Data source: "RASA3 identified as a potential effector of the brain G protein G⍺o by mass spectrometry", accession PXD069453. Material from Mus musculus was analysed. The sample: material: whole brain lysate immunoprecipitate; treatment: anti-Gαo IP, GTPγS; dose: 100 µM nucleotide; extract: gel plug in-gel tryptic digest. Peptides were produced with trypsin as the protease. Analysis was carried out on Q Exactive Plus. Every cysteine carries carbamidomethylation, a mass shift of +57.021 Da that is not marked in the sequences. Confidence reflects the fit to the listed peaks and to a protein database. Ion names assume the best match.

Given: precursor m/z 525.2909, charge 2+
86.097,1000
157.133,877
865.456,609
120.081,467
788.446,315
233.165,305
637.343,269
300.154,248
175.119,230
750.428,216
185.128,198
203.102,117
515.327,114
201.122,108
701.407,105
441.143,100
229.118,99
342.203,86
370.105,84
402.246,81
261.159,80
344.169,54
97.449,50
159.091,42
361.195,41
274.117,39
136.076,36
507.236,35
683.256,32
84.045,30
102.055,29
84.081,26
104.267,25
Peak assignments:
* 86.097 = imm(L/I)
* 136.076 = imm(Y)
* 157.133 = a2
* 159.091 = imm(W)
* 175.119 = y1
* 185.128 = b2
* 201.122 = internal-ID-CO
* 229.118 = internal-ID
* 300.154 = b3
* 342.203 = internal-IDL
* 344.169 = y2-NH3
* 361.195 = y2
* 507.236 = y3-NH3
* 637.343 = y4
* 750.428 = y5
* 865.456 = y6
Possible peptides:
1. AIDLLYWR 0.99
Mods: none; Elemental formula: C51H76N12O12; Intensity explained: 67%; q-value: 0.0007; Species: Mus musculus; Neutral mass: 1048.567 Da; Order taken from the database: A1-I2, L5-Y6